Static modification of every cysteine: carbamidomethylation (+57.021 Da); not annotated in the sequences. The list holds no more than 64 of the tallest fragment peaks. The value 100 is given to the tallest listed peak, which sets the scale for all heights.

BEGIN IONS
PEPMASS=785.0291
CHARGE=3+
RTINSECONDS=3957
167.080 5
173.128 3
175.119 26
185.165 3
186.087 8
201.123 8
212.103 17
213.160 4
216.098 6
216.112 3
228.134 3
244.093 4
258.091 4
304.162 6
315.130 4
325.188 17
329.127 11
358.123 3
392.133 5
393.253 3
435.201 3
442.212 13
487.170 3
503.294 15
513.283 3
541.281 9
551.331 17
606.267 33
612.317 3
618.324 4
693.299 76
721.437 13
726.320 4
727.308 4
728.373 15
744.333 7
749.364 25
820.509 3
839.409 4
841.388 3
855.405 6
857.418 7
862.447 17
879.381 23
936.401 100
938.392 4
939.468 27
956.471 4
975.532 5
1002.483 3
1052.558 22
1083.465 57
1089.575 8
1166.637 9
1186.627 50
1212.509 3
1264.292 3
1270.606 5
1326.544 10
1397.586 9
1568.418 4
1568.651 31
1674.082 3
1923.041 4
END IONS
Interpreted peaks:
- y1 +R, 175.119
- y2 +E, 304.162
- y3 +M, 435.201
- y5 +GN, 606.267
- y6 +S, 693.299
- y7 +W, 879.381
- y8 +G, 936.401
- y9 +F, 1083.465
- y10 +E, 1212.509
- y11 +N, 1326.544
- y12 +A, 1397.586
- b2 +LS, 201.123
- b7, 744.333
- b8 +L, 857.418
- b12, 1270.606
- b7-H2O, 726.320
- b7-NH3, 727.308
- b8-H2O, 839.409
- b9-NH3, 939.468
- a2, 173.128
- int. LV-CO, 185.165
- int. AN, 186.087
- int. LV, 213.160
- int. NT, 216.098
- int. NE, 244.093
- int. PC, 258.091
- int. ANE, 315.130
- int. PCA, 329.127
- int. PCAL, 442.212
- int. PCALV, 541.281
- int. PCALVA, 612.317
Candidates, best first:
- LSNTPCALVANEFGWSGNMER: near certain, 99%
Theoretical neutral mass: 2352.0627 Da | Precursor mass error: +1.2 ppm | Matched intensity: 60% | Measured neutral mass: 2352.065 Da
Likely interfering peptide: IYVHTNPNILPNLIMDQVTR/3 at m/z 784.42, with y4 503.294, b4 513.283, y5 618.324, b6 728.373, y6 749.364, y7 862.447, y8 975.532, b9 1052.558, y9 1089.575, y10 1186.627

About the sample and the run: organism=Schistosoma mansoni. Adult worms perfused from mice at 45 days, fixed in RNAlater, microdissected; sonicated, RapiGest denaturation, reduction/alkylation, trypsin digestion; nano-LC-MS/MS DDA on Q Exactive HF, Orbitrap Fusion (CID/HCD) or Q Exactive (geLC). Sample details: material: esophageal fragment; time: adult, 45 days after mouse infection. Digestion: trypsin.